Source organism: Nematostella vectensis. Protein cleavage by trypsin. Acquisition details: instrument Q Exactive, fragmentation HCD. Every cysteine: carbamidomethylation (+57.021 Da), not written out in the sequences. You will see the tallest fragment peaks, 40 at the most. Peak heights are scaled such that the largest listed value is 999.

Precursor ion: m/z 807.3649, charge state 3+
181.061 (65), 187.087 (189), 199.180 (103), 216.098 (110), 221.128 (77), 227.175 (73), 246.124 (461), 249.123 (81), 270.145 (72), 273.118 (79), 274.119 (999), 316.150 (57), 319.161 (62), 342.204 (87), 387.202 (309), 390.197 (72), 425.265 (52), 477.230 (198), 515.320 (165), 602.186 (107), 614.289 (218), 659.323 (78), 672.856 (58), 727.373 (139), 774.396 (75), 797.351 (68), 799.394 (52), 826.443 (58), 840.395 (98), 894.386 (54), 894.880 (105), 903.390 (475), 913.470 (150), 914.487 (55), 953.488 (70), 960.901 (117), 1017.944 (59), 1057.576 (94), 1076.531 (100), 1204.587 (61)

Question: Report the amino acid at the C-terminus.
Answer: Lysine, K.

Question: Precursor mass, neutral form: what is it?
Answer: 2419.073 Da. Working: subtract the proton mass 1.00728 from the m/z, then multiply by 3.

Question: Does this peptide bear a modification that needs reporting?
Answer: No, there is none to report.

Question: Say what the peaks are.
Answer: 319.161 y3+ +GDK, 390.197 y4+ +A, 477.230 y5+ +S, 614.289 y6+ +H, 727.373 y7+ +I, 826.443 y8+ +V, 913.470 y9+ +S, 1076.531 y10+ +Y, 1204.587 y11+ +Q, 797.351 y14++ +CND, 903.390 y16++ +PD, 960.901 y17++ +D, 274.119 b2+ +SW, 387.202 b3+ +L, 187.087 y4-NH3++, 894.386 y16-H2O++, 894.880 y16-NH3++, 246.124 a2+, 199.180 internal LL-CO, 216.098 internal SAG, 227.175 internal LL, 342.204 internal LLD, 602.186 internal PDCND

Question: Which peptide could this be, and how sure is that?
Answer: SWLLDPDCNDQYSVIHSAGDK [very strong]

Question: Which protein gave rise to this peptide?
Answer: RRM domain-containing protein (NEMVEDRAFT_v1g113484, A7SCN6), residues 129 to 149.

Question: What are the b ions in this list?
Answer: b2 and b3.

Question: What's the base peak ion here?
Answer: m/z 274.119 is identified as b2+, representing the first 2 residues (SW), charge 1+.